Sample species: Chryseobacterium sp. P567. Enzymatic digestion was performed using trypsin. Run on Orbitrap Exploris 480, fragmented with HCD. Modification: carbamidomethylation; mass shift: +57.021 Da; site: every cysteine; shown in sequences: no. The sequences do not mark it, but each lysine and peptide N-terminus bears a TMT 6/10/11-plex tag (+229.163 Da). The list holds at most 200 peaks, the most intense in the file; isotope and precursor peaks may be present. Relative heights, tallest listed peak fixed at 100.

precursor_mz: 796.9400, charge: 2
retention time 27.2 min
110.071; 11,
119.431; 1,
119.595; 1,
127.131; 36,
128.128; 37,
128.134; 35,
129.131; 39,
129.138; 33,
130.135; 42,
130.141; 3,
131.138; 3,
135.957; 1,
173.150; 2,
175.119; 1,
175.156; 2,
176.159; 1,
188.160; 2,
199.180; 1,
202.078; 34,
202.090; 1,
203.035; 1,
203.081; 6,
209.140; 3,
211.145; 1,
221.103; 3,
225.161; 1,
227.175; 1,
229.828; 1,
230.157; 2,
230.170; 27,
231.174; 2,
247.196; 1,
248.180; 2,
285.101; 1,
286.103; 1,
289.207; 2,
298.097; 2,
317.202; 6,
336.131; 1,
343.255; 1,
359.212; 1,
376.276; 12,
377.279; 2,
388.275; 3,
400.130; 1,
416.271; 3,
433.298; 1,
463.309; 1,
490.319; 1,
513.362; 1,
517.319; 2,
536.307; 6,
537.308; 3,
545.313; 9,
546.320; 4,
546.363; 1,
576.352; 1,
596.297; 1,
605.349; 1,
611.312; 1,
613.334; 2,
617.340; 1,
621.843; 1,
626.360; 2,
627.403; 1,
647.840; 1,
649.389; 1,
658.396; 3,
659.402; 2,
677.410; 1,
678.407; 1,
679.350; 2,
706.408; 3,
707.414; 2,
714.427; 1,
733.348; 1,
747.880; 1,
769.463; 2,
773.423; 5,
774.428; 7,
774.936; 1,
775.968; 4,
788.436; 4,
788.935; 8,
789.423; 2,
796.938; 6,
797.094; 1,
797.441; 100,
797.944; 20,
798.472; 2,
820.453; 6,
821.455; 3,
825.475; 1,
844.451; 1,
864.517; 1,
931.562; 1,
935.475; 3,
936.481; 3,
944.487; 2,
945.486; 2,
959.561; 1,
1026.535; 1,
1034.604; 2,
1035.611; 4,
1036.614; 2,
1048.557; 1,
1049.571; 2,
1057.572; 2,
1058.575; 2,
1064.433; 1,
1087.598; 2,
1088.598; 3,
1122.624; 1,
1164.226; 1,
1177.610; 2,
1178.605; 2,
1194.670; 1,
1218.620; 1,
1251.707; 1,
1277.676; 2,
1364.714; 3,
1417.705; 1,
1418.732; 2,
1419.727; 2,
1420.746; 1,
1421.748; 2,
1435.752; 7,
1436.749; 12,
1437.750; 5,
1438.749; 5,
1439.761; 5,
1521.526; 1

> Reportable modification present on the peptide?
None.

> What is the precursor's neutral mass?
(m/z − 1.00728) × 2 = 1591.865 Da.

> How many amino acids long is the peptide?
Peptide length = 10 residues.

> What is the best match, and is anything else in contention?
SVEIDNGICK [99%]

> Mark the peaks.
127.13 (reporter ion) | 128.13 (reporter ion) | 128.13 (reporter ion) | 129.13 (reporter ion) | 129.14 (reporter ion) | 130.14 (reporter ion) | 130.14 (reporter ion) | 131.14 (reporter ion) | 230.17 (intact tag) | 231.17 (intact tag isotope) | 289.21 (a1) | 317.20 (b1) | 376.28 (y1) | 377.28 (y1 isotope) | 388.28 (a2) | 416.27 (b2) | 517.32 (a3) | 536.31 (y2) | 537.31 (y2 isotope) | 545.31 (b3) | 546.32 (b3 isotope) | 649.39 (y3) | 658.40 (b4) | 659.40 (b4 isotope) | 706.41 (y4) | 707.41 (y4 isotope) | 773.42 (b5) | 796.94 (precursor++) | 820.45 (y5) | 821.46 (y5 isotope) | 935.48 (y6) | 936.48 (y6 isotope) | 944.49 (b7) | 1048.56 (y7) | 1057.57 (b8) | 1177.61 (y8) | 1178.61 (y8 isotope)

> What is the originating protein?
Gliding motility-associated C-terminal domain-containing protein (EU348_08520, A0A411DLP8, Chryseobacterium indologenes), residues 597 to 606.

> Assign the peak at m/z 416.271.
The ion at m/z 416.271 is b2, corresponding to the first 2 residues (SV), charge 1+.

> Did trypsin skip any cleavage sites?
No.

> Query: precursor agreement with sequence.
Theory gives m/z 796.9395; the error is then +0.6 ppm.